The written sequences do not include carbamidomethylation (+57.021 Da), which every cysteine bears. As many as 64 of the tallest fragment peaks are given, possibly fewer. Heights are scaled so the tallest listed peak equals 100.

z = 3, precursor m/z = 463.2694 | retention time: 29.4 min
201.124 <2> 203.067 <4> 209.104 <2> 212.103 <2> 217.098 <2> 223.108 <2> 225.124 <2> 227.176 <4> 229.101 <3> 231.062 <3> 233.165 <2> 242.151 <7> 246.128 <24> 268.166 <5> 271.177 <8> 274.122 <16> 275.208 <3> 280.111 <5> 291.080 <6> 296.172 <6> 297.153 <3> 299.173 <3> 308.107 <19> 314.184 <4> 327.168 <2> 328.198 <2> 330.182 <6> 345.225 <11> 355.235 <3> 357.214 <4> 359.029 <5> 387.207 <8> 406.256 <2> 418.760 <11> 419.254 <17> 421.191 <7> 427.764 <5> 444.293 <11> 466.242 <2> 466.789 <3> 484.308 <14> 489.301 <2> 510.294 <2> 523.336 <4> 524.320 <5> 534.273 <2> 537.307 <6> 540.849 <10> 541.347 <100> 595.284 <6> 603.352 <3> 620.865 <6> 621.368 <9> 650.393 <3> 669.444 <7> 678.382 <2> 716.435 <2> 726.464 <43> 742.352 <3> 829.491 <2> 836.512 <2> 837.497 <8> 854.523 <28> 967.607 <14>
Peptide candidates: {"FCLLQGKPVAVR": 0.99}
Modifications: only the fixed ones; Formula: C63H106N18O15S; Explained intensity: 78%; Bond coverage: 9 of 11; Order not fixed by the main ion series: A10-R12
Explained peaks:
internal LL	227.176
internal LQ	242.151
internal CL-CO	246.128
internal PVA	268.166
y5 2+	271.177
internal CL	274.122
a2	280.111
internal LQG	299.173
b2	308.107
internal QGK	314.184
y3-NH3	328.198
y3	345.225
internal LLQ	355.235
internal CLL	387.207
y8-NH3 2+	419.254
b3	421.191
y8 2+	427.764
y4	444.293
y9 2+	484.308
y5-NH3	524.320
b4	534.273
y10 2+	540.849
y5	541.347
y11 2+	620.865
y11 2+ 13C	621.368
y6	669.444
y7	726.464
y8-NH3	837.497
y8	854.523
y9	967.607

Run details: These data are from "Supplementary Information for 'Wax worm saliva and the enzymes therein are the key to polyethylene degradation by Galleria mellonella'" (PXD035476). Sampled organism(s): Galleria mellonella. Sample conditions: material: saliva; time: larva; medium: beeswax. Enzyme used for proteolysis: trypsin. The measurements were made on Q Exactive HF.